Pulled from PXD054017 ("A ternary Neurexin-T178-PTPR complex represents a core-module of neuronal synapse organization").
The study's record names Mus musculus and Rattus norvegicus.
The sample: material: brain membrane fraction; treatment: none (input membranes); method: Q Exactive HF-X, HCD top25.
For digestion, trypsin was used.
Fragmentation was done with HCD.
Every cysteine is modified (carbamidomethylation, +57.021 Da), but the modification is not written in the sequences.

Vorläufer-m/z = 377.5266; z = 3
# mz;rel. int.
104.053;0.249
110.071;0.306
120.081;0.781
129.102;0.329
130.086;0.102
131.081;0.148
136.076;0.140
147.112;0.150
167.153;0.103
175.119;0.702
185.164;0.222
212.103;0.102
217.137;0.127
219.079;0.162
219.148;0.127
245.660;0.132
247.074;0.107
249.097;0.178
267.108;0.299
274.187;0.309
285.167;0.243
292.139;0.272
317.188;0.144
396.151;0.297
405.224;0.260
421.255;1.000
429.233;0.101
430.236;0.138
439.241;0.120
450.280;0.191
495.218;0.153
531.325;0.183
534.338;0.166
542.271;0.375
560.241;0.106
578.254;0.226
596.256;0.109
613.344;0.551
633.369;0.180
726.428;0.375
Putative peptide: ASDMLYFKR (confident)
Modified residues: none | Explained intensity: 32% | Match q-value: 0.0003
Peak assignments:
ion	m/z
y1 +R	175.12
y3 +FK	450.28
y4 +Y	613.34
y5 +L	726.43
y6++ +M	429.23
a2	131.08
immonium M	104.05
immonium F	120.08
immonium Y	136.08